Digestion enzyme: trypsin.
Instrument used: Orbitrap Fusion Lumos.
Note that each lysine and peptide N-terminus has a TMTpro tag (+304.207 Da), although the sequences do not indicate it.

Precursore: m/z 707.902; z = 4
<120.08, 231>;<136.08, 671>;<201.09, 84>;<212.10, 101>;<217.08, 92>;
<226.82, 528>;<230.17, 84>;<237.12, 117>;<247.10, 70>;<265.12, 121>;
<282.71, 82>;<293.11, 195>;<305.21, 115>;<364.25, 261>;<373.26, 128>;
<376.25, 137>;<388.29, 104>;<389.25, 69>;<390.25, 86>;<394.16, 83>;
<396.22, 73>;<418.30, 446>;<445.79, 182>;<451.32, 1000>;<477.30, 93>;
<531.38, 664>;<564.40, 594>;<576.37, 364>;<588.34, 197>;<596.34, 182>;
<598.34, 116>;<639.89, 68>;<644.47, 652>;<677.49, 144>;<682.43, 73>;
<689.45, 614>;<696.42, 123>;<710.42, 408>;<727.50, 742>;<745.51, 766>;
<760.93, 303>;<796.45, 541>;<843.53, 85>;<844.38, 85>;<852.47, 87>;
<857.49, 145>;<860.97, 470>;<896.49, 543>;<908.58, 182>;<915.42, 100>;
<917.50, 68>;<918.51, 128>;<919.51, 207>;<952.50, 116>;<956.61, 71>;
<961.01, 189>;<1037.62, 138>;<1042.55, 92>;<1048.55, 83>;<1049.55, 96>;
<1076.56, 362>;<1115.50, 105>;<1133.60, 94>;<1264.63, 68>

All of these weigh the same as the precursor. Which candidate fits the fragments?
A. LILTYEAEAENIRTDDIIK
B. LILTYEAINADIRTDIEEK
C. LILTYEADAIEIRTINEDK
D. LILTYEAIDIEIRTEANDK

A: LILTYEAEAENIRTDDIIK. Matching the b and y ions to the spectrum gives 18 for A, 11 for B, 11 for C and 11 for D.

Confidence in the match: high, 99%
Peak annotations:
y1: 451.32
b4: 745.51
b4-H2O: 727.50
immonium Y: 136.08
b2: 531.38
b3: 644.47
y2: 564.40
y13++: 896.49
y11++: 796.45
y12++: 860.97
b1: 418.30
b16++: 1076.56
y10++: 760.93
int(YE): 293.11
y14++: 961.01
b5: 908.58
y3: 677.49
b6: 1037.62
y9++: 696.42
int(TY): 265.12
int(TY-CO): 237.12
y14-NH3++: 952.50
intact tag: 305.21
y15++: 1042.55
int(TD): 217.08
int(EA): 201.09
int(TYE): 394.16
y2++: 282.71
Likely co-fragmented peptide: AYGLFSEESELAQTLR (3+, m/z 706.71): y3 389.25, y5 588.34, b3 596.34, y8 917.50